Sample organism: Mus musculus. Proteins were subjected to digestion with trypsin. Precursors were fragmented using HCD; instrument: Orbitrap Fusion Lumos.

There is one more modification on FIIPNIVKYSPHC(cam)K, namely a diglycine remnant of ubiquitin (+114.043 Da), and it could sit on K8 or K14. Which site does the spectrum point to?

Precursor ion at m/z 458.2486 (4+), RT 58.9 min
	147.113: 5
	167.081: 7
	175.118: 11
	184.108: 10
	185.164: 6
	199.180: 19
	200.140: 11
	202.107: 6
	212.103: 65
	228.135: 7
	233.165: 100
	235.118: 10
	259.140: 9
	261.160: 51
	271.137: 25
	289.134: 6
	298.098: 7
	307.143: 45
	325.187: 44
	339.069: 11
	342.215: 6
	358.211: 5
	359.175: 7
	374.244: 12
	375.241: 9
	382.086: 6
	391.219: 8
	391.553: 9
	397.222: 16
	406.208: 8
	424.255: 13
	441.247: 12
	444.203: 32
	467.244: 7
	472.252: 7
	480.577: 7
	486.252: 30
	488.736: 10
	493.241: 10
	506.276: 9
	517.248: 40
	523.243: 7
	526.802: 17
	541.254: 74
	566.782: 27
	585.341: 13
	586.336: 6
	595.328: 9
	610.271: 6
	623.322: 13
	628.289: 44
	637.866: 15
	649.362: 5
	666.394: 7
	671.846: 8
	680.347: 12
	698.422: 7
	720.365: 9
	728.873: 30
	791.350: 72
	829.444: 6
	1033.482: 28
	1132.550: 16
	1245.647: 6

The peptide is FIIPNIVK(gg)YSPHC(cam)K, with the modification on K8. The ion evidence from y2 at 307.143, y4 at 541.254 and y6 at 791.350 matches a modified K8 and not a modification on K14.

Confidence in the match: 99%
Fragment assignments: 147.11 y1; 184.11 int PN-CO; 200.14 int NI-CO; 212.10 int PN; 228.14 int NI; 233.17 a2; 235.12 int PH; 261.16 b2; 289.13 y2-H2O; 298.10 int HC(cam); 307.14 y2; 325.19 int IPN; 342.22 int VK(gg); 374.24 b3; 406.21 int K(gg)Y; 424.26 int PNIV; 444.20 y3; 486.25 y11^3; 493.24 int K(gg)YS; 517.25 y7^2; 523.24 y4-H2O; 541.25 y4; 566.78 y8^2; 585.34 b5; 610.27 y5-H2O; 623.32 y9^2; 628.29 y5; 666.39 int PNIVK(gg); 680.35 y10^2; 698.42 b6; 720.37 y11-NH3^2; 728.87 y11^2; 791.35 y6; 1033.48 y7; 1132.55 y8; 1245.65 y9